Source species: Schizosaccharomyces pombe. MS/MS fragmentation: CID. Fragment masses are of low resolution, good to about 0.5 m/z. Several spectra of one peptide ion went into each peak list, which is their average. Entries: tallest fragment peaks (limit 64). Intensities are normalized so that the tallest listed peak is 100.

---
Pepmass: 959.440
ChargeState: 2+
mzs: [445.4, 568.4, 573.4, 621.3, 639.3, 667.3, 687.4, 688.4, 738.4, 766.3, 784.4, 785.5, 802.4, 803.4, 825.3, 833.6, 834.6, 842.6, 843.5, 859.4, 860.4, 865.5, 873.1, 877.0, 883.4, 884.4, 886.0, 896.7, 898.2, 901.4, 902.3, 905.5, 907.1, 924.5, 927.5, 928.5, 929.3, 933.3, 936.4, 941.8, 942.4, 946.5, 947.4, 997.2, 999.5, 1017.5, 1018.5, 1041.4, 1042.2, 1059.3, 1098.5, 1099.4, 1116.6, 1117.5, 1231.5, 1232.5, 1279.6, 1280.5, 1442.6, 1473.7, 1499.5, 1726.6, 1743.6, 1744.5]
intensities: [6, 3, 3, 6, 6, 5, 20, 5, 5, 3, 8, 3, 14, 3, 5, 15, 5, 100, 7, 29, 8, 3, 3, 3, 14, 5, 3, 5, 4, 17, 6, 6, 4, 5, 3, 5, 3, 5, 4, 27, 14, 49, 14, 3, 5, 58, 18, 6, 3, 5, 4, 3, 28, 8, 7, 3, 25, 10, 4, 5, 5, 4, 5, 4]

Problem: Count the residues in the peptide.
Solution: 18 residues long.

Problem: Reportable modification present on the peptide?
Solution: No, nothing to report.

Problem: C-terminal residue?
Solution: Arginine, R.

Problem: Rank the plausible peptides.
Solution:
1. FSPSGYYVASGDNQGNVR: very strong

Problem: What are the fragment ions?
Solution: 842.6 y16++, 1017.5 y10, 946.5 y9, 859.4 y8, 1116.6 y11, 1279.6 y12, 687.4 y6, 1018.5 y10 isotope, 901.4 b8, 833.6 y16-H2O++, 883.4 b8-H2O, 802.4 b7 or y7, 947.4 y9 isotope, 1280.5 y12 isotope, 784.4 b7-H2O or y7-H2O, 1117.5 y11 isotope, 860.4 y8 isotope, 1231.5 b12, 639.3 b6, 1041.4 b10-H2O, 621.3 b6-H2O, 902.3 b8 isotope, 445.4 y4, 688.4 y6 isotope, 999.5 y10-H2O, 1473.7 b14, 928.5 y9-H2O, 1442.6 y13, 886.0 y17++, 573.4 y5, 1232.5 b12 isotope

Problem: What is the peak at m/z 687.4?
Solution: That's y6 at m/z 687.4, in other words the last 6 residues (NQGNVR), charge 1+.

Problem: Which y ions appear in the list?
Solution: y4, y5, y6, y8, y9, y10, y11, y12, y13, y16 and y17.